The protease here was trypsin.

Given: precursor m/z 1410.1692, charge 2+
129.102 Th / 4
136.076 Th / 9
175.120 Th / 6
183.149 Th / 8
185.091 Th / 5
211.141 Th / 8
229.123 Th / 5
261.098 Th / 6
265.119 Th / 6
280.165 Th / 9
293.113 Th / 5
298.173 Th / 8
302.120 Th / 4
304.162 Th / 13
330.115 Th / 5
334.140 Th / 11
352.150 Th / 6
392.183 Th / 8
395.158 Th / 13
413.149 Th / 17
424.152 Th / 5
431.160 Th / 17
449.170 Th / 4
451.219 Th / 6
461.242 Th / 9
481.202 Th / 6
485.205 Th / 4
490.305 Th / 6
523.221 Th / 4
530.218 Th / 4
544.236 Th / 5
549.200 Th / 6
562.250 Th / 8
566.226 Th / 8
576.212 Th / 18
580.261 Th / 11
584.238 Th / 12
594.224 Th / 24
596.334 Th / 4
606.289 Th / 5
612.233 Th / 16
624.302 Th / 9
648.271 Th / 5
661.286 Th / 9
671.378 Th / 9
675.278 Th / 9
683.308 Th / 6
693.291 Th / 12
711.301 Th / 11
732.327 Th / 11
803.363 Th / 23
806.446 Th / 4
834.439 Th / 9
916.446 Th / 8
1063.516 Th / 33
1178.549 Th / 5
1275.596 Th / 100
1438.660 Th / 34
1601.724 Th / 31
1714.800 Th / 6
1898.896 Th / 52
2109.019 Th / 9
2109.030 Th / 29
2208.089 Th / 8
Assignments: {"175.120": "y1", "304.162": "y2", "661.286": "y5", "732.327": "y6", "803.363": "y7", "916.446": "y8", "1063.516": "y9", "1178.549": "y10", "1275.596": "y11", "1438.660": "y12", "1601.724": "y13", "1714.800": "y14", "1898.896": "y16", "2109.030": "y18", "2208.089": "y19", "449.170": "b4", "612.233": "b5", "711.301": "b6", "530.218": "y4-17", "330.115": "b3-18", "431.160": "b4-18", "594.224": "b5-18", "693.291": "b6-18", "584.238": "a5", "683.308": "a6", "185.091": "PS internal", "265.119": "TY internal", "334.140": "STY-18 internal", "352.150": "STY internal", "451.219": "STYV internal", "461.242": "TYVP internal", "523.221": "YPDF internal", "624.302": "PSIYY internal", "671.378": "PLPSIY internal", "136.076": "Imm-Y"}
First choice: EMSTYVPLPSIYYPDFIAANQDER
Assignment confidence: very high, 99%
Modifications: none
Monoisotopic mass: 2818.3160 Da
Precursor mass error: +2.8 ppm
Explained intensity: 72%
Cleavages seen: 16 of 23
Order not shown by the fragments: E1-T4, P7-L8, P9-S10, N20-D22